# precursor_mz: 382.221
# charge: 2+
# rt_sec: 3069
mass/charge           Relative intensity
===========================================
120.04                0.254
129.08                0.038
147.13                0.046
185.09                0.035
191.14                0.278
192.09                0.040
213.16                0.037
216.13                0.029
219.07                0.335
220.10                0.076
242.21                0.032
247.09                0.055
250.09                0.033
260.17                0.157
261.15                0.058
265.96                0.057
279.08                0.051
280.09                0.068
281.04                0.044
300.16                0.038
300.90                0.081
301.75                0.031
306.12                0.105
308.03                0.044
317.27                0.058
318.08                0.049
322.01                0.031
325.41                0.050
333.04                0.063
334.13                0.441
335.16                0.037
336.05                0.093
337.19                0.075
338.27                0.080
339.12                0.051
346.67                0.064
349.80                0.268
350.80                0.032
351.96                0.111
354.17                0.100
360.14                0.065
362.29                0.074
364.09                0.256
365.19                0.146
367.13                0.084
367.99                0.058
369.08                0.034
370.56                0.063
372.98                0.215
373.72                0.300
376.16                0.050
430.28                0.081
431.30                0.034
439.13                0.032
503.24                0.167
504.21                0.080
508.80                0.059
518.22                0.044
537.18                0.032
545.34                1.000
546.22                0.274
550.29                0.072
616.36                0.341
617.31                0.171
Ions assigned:
| m/z | ion |
|---|---|
| 147.13 | y1 |
| 260.17 | y2 |
| 317.27 | y3 |
| 430.28 | y4 |
| 545.34 | y5 |
| 616.36 | y6 |
| 219.07 | b2 |
| 334.13 | b3 |
| 129.08 | y1-H2O |
| 242.21 | y2-H2O |
| 191.14 | a2 |
| 306.12 | a3 |
| 546.22 | y5 isotope |
Proposed sequence: FADLGLK, secure, 99%
Modifications: none
Calculated monoisotopic mass: 762.4276 Da
Explained intensity: 43%
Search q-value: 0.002
Protein match: ATP-dependent RNA helicase DeaD (deaD, Q8XA87)
Residues: 8-14
Observed mass: 762.427 Da
Order not fixed by the main ion series: none

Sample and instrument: The sample was obtained from Escherichia coli. Conditions of this sample: method: C18 nanoLC, Orbitrap Fusion Lumos, positive mode, DDA CID. The proteins underwent trypsin digestion. Fragmentation: CID. Fragment tolerance: 0.5 m/z.